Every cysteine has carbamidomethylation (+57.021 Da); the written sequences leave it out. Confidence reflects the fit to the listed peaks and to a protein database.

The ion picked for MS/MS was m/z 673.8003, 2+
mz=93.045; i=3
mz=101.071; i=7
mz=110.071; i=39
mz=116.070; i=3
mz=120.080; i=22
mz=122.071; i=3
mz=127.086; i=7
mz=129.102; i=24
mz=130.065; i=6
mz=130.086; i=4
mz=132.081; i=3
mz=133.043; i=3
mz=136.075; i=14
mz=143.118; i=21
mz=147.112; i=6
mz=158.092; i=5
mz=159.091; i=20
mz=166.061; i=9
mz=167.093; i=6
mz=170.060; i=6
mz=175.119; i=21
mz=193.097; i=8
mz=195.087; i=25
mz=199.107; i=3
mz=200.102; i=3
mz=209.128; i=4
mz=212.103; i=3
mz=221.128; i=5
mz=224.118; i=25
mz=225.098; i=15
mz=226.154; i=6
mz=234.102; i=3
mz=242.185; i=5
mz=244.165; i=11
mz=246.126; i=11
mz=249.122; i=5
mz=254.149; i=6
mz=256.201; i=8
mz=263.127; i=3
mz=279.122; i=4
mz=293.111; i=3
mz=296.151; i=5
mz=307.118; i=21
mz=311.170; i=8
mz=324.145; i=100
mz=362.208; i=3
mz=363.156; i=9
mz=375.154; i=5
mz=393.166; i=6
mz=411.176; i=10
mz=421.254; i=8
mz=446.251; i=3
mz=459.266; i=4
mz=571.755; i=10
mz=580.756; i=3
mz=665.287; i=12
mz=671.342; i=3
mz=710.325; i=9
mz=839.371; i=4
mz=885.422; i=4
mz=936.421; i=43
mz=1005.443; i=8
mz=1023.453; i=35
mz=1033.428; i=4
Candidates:
1) WHSPECEFVR - 99%
Mods: only the fixed ones
Monoisotopic mass: 1345.5874 Da
Error: -1.0 ppm
Explained intensity: 54%
Cleavages seen: 7 of 9
Neutral mass: 1345.586 Da
Assigned peaks:
* 110.07 = Imm-H
* 120.08 = Imm-F
* 133.04 = Imm-C(cam)
* 158.09 = y1-NH3
* 159.09 = Imm-W
* 175.12 = y1
* 225.10 = internal HS
* 296.15 = a2
* 324.15 = b2
* 393.17 = b3-H2O
* 411.18 = b3
* 421.25 = y3
* 571.76 = y9-H2O++
* 580.76 = y9++
* 665.29 = precursor-NH3++
* 710.33 = y5
* 839.37 = y6
* 936.42 = y7
* 1005.44 = y8-H2O
* 1023.45 = y8

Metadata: enzyme=trypsin. Frag. method: HCD.